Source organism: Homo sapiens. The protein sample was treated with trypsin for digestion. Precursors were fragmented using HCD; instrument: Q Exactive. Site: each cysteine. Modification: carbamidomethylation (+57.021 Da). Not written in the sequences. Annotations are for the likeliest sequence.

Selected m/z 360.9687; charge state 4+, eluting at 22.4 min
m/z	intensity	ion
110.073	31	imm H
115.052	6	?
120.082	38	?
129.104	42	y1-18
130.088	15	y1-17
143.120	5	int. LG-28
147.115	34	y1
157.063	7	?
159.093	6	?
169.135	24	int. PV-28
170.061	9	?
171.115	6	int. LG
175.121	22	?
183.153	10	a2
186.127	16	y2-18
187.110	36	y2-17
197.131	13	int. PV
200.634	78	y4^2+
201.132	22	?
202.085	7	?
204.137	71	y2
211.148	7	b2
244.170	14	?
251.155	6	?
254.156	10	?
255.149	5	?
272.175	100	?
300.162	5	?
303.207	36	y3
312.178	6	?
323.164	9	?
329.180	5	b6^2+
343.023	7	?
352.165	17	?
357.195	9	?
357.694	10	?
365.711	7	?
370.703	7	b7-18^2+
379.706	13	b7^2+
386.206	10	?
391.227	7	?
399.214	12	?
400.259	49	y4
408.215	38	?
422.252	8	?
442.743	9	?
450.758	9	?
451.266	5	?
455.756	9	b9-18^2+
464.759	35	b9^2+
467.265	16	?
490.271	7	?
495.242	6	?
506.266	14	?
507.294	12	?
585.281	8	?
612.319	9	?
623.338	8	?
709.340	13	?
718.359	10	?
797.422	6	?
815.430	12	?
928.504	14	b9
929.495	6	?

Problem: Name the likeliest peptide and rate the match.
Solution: LPTAHHTLGLPVGK
Assignment confidence: very high

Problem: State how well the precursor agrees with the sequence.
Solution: Theoretical m/z 360.9635; mass error +14.4 ppm.